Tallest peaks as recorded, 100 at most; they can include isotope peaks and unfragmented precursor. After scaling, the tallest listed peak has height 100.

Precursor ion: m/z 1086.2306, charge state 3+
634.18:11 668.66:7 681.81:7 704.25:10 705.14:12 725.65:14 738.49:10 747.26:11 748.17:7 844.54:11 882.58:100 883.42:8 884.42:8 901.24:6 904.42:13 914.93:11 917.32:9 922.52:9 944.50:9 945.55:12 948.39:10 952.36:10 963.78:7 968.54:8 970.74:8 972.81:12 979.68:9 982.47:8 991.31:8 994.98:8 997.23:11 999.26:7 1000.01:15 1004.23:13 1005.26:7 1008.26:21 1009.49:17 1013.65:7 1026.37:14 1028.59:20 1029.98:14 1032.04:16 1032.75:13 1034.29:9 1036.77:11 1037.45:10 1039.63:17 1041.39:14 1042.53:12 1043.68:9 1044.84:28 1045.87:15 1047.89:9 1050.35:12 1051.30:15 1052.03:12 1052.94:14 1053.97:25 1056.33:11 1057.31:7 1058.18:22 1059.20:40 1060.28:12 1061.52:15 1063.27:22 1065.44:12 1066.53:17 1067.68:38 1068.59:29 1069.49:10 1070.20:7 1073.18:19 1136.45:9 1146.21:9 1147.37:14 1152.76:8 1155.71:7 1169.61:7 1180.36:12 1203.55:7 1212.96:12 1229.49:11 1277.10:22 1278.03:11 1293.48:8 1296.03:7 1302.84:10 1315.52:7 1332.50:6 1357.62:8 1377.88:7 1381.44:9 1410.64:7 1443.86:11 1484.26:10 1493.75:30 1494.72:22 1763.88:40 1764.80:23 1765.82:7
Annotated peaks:
704.25  y7+
904.42  y9+
1067.68  y10+
1763.88  y16+
882.58  y16++
1152.76  b11+
1493.75  b14+
844.54  b16++
901.24  b17++
982.47  b18++
1212.96  b22++
1068.59  y10+ 13C
1494.72  b14+ 13C
1764.80  y16+ 13C
Best hit: LGHGVYTPLDVDLLPPLYLIYAENPSDSGK
Confidence: 0.90
Next best: none close
Calculated monoisotopic mass: 3255.6703 Da
Intensity explained: 26%
Bonds covered: 9 of 29
Precursor neutral mass: 3255.670 Da

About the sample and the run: The peptides come from proteins digested with trypsin. Acquired with CID fragmentation. Fragment masses are of low resolution, good to about 0.5 m/z.